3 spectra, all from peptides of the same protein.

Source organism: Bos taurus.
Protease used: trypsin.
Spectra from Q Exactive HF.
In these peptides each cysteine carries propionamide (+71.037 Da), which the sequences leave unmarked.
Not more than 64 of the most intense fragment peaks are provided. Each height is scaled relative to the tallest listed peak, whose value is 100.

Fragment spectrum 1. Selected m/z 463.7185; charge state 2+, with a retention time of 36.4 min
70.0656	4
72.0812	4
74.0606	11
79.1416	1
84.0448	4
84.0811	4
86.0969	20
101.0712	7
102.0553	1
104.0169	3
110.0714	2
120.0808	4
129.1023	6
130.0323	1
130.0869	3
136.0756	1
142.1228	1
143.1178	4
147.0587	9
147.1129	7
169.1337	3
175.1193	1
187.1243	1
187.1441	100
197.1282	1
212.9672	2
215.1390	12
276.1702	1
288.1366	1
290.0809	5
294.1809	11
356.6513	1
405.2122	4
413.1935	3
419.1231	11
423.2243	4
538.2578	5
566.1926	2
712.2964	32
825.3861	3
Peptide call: TLCDEFK
ID confidence: 99%
Fragment matches: 74.0606 -> a1; 84.0448 -> immonium E-H2O; 84.0811 -> immonium K-NH3; 86.0969 -> immonium L/I; 102.0553 -> immonium E; 120.0808 -> immonium F; 129.1023 -> y1-H2O; 130.0869 -> y1-NH3; 147.1129 -> y1; 187.1441 -> a2; 197.1282 -> b2-H2O; 215.1390 -> b2; 276.1702 -> y2-H2O; 288.1366 -> internal LC; 290.0809 -> internal CD; 294.1809 -> y2; 356.6513 -> y5++; 405.2122 -> y3-H2O; 413.1935 -> y6++; 419.1231 -> internal CDE; 423.2243 -> y3; 566.1926 -> internal CDEF; 712.2964 -> y5; 825.3861 -> y6

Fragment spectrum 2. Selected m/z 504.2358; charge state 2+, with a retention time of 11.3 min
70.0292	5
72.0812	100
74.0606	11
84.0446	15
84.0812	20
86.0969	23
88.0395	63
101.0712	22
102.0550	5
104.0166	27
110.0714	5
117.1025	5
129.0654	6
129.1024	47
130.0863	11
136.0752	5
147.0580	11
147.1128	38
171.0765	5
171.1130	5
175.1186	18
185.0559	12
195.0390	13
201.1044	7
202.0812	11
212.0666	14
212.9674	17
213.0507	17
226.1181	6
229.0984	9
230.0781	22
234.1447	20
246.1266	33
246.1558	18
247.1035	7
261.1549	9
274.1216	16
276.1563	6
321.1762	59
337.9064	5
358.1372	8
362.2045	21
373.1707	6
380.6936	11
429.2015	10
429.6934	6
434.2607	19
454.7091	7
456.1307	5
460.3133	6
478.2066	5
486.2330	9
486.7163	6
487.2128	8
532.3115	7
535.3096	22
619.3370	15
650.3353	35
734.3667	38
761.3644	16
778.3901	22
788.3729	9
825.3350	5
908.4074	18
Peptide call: DNQDTISSK
ID confidence: 99%
Fragment matches: 74.0606 -> immonium T; 84.0446 -> immonium Q-NH3; 84.0812 -> immonium K-NH3; 86.0969 -> immonium L/I; 88.0395 -> a1; 101.0712 -> immonium Q; 129.1024 -> y1-H2O; 130.0863 -> y1-NH3; 147.1128 -> y1; 202.0812 -> a2; 212.0666 -> b2-H2O; 213.0507 -> b2-NH3; 230.0781 -> b2; 234.1447 -> y2; 321.1762 -> y3; 358.1372 -> b3; 380.6936 -> y7-H2O++; 434.2607 -> y4; 456.1307 -> b4-NH3; 535.3096 -> y5; 650.3353 -> y6; 761.3644 -> y7-NH3; 778.3901 -> y7

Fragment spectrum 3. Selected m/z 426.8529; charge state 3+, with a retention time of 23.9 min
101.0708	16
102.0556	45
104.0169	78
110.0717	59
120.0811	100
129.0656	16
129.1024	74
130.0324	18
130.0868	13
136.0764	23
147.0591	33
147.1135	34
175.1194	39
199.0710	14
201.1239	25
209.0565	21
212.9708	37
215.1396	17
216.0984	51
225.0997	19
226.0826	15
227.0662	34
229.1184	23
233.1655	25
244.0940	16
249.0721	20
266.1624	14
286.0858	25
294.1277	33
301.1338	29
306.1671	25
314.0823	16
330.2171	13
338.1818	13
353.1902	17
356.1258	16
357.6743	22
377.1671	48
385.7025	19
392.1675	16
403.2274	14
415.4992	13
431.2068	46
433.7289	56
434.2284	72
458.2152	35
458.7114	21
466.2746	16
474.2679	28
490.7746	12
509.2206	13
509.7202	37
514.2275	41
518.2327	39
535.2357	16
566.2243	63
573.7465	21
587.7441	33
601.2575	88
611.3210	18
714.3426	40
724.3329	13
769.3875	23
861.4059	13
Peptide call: NECFLSHKDD
ID confidence: 99%
Fragment matches: 102.0556 -> immonium E; 110.0717 -> immonium H; 120.0811 -> immonium F; 216.0984 -> a2; 226.0826 -> b2-H2O; 227.0662 -> b2-NH3; 244.0940 -> b2; 249.0721 -> y2; 301.1338 -> y5++; 338.1818 -> internal LSH; 357.6743 -> y6++; 377.1671 -> y3; 431.2068 -> y7++; 466.2746 -> internal LSHK; 509.2206 -> y8-H2O++; 509.7202 -> y8-NH3++; 514.2275 -> y4; 518.2327 -> y8++; 573.7465 -> y9-H2O++; 601.2575 -> y5; 714.3426 -> y6; 861.4059 -> y7

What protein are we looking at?
Albumin (ALB, P02769).

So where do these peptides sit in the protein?
NECFLSHKDD (123-132), TLCDEFK (145-151), DNQDTISSK (289-297).

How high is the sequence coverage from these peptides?
Coverage: 26 of 607 residues, 4%.